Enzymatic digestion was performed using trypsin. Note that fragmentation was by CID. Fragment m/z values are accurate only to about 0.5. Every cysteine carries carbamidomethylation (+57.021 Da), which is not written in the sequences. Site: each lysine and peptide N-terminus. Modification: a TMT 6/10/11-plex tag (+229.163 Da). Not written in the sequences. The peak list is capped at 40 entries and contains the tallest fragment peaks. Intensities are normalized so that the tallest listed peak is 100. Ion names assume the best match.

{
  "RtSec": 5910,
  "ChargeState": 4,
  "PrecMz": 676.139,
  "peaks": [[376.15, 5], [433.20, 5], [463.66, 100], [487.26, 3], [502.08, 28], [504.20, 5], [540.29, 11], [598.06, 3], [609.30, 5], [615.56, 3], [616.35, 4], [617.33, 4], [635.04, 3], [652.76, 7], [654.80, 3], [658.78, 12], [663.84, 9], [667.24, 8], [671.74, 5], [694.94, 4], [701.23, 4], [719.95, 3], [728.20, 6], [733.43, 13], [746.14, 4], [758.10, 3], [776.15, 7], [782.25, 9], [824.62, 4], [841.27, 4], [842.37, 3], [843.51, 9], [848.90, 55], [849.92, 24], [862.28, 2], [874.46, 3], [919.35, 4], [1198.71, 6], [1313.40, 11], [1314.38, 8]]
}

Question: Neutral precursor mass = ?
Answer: First m/z − 1.00728, then × 4: 2700.527 Da.

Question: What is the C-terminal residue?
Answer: Lysine (K).

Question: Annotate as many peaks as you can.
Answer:
* 376.15 = y1 +K
* 504.20 = y2 +Q
* 694.94 = y7^2+
* 502.08 = y8^3+ +D
* 540.29 = y9^3+ +D
* 874.46 = y10^2+ +E
* 658.78 = y12^3+ +LL
* 782.25 = y15^3+ +QLE
* 728.20 = b4
* 841.27 = b5 +L
* 1198.71 = b8 +LED
* 1313.40 = b9 +D
* 487.26 = y2-NH3
* 733.43 = b14^3+ or y14-H2O^3+
* 671.74 = prec-H2O^4+
* 1314.38 = b9 isotope

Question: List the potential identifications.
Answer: QQLELLEDDKRELEQK - 0.99

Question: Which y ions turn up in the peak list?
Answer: y1, y2, y7, y8, y9, y10, y12 and y15.

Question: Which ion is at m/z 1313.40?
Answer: m/z 1313.40 represents b9, namely the first 9 residues (QQLELLEDD), charge 1+.

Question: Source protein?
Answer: Shootin-1 (Shtn1, Q8K2Q9), residues 308 to 323.

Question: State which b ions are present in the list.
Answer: b4, b5, b8 and b9.